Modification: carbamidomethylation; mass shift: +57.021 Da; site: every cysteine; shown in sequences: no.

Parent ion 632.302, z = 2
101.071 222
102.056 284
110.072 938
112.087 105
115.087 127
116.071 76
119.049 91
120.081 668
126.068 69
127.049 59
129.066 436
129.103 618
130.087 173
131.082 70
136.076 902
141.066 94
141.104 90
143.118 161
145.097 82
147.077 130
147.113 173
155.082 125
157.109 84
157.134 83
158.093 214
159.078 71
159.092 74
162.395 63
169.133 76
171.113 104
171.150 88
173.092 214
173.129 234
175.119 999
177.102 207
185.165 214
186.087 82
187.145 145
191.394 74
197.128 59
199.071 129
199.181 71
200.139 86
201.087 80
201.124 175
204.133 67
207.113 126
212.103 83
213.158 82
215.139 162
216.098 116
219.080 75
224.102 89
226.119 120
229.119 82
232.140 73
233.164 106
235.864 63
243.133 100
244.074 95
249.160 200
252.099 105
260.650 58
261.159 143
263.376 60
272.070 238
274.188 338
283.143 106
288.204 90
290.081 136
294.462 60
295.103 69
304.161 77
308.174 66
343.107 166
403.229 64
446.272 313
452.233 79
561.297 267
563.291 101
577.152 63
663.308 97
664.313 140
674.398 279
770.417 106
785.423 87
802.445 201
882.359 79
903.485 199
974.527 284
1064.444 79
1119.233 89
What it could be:
- ECATQLDSALR, probability 0.99
Mods: only the fixed ones
Calculated mass: 1262.5925 Da
Intensity explained: 26%
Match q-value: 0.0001
Source protein: Isocitrate dehydrogenase kinase/phosphatase (aceK, Q7WDP2)
Measured neutral mass: 1262.589 Da
Fragment matches:
y1 175.12
y4 446.27
y9 974.53
a1 102.06
y5 561.30
b2-H2O 272.07
Imm-Q 101.07
y1-NH3 158.09
y7 802.45
y8 903.49
b3-H2O 343.11
b2 290.08
Imm-R-NH3 112.09
y2 288.20
y7-NH3 785.42
y1-H2O 157.11

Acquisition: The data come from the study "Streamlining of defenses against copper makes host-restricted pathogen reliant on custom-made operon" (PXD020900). The analysed material came from Bordetella bronchiseptica. Sample conditions: material: cells; medium: Stainer-Scholte medium. Digestion: trypsin. Spectra were acquired on Q Exactive.